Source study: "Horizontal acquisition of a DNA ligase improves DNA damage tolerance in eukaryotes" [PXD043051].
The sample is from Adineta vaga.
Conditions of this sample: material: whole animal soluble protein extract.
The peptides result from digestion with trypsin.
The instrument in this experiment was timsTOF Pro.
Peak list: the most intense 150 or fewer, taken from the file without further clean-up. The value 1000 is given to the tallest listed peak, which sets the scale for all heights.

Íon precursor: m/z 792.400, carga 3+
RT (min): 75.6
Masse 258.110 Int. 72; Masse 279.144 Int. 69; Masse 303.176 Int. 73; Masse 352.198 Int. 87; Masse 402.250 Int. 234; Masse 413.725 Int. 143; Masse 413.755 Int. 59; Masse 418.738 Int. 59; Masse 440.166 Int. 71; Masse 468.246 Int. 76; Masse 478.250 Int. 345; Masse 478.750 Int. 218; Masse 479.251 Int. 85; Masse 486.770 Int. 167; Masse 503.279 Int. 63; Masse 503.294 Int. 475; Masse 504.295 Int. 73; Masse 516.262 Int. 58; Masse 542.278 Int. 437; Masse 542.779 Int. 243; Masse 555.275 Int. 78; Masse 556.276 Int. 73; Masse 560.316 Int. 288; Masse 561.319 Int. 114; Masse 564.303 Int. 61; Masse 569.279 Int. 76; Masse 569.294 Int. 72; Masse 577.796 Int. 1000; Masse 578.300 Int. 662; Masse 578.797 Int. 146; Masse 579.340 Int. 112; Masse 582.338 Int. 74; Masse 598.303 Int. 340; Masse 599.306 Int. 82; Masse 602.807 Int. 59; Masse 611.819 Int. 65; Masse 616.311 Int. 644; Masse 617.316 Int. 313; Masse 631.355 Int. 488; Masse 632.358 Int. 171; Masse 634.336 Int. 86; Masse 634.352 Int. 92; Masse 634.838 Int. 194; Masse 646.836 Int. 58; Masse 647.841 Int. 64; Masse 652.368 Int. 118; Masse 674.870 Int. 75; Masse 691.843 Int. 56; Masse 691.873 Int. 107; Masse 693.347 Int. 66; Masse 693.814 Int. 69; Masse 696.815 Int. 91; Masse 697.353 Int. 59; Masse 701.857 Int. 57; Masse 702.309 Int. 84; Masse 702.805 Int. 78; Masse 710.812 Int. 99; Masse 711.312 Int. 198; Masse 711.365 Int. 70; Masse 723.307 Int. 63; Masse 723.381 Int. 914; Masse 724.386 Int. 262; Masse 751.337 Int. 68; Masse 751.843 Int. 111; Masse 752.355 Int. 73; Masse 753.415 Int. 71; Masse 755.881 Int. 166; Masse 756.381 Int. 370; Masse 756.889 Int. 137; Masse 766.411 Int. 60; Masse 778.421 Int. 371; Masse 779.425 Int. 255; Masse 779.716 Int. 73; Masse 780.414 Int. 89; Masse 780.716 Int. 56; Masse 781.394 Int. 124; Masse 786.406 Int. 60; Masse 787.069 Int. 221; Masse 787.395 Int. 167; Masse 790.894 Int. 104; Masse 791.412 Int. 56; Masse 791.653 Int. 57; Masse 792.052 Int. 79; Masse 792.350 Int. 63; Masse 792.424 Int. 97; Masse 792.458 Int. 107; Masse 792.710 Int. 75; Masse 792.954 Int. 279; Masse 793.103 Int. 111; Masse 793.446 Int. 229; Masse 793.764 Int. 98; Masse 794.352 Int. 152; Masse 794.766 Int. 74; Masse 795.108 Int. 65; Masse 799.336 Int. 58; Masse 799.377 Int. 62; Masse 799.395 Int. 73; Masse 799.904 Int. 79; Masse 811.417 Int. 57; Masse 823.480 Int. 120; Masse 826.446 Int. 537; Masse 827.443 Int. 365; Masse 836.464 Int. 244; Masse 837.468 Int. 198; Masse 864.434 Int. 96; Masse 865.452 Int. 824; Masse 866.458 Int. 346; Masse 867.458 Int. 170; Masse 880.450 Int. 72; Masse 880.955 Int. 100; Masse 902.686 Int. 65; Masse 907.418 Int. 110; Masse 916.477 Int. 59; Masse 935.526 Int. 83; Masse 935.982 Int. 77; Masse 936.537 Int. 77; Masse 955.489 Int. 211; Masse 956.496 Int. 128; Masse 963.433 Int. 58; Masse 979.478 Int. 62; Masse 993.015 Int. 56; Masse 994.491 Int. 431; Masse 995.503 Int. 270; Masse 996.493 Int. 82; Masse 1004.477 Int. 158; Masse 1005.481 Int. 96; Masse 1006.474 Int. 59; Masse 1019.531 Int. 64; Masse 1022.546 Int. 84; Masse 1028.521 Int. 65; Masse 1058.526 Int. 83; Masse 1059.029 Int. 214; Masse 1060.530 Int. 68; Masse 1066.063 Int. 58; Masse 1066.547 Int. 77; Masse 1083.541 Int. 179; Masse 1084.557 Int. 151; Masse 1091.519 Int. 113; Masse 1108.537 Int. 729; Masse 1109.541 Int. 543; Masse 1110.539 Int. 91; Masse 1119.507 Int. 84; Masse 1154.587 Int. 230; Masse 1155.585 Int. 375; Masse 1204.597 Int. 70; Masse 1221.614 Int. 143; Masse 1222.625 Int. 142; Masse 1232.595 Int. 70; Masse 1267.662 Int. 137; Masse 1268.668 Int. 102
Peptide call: unidentified
Neutral mass: 2374.178 Da